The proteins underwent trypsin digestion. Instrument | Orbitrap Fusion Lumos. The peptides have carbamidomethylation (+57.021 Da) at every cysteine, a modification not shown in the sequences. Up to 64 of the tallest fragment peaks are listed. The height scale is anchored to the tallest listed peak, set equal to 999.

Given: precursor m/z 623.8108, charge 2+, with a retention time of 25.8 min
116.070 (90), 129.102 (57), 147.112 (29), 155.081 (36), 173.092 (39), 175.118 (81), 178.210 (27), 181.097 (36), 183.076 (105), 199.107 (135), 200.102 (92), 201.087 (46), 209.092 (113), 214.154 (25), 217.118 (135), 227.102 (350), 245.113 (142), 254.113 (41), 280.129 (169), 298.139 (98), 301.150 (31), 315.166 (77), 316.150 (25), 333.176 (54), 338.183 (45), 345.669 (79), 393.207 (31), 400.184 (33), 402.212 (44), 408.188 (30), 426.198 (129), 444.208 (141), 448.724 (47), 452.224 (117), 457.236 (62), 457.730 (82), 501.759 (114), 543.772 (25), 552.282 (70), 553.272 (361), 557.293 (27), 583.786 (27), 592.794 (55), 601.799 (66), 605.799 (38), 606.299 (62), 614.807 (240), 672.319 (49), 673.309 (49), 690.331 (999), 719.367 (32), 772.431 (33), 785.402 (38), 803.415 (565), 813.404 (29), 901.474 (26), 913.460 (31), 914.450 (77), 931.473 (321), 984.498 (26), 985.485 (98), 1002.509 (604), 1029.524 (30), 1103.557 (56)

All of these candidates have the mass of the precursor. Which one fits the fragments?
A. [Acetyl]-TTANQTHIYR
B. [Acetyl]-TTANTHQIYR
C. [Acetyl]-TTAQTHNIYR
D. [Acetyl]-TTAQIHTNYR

D, sequence [Acetyl]-TTAQIHTNYR.

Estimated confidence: probable, 85%
Peak assignments: [(116.070, "a1"), (155.081, "internal TA-H2O"), (173.092, "internal TA"), (175.118, "y1"), (200.102, "internal AQ"), (217.118, "a2"), (227.102, "b2-H2O"), (245.113, "b2"), (298.139, "b3-H2O"), (301.150, "internal TAQ"), (316.150, "b3"), (338.183, "y2"), (345.669, "y5(2+)"), (393.207, "y6-H2O(2+)"), (402.212, "y6(2+)"), (426.198, "b4-H2O"), (444.208, "b4"), (452.224, "y3"), (457.236, "y7-H2O(2+)"), (457.730, "y7-NH3(2+)"), (501.759, "y8(2+)"), (543.772, "y9-NH3(2+)"), (552.282, "y9(2+)"), (553.272, "y4"), (557.293, "b5"), (614.807, "precursor-H2O(2+)"), (672.319, "y5-H2O"), (673.309, "y5-NH3"), (690.331, "y5"), (785.402, "y6-H2O"), (803.415, "y6"), (913.460, "y7-H2O"), (914.450, "y7-NH3"), (931.473, "y7"), (984.498, "y8-H2O"), (985.485, "y8-NH3"), (1002.509, "y8"), (1103.557, "y9")]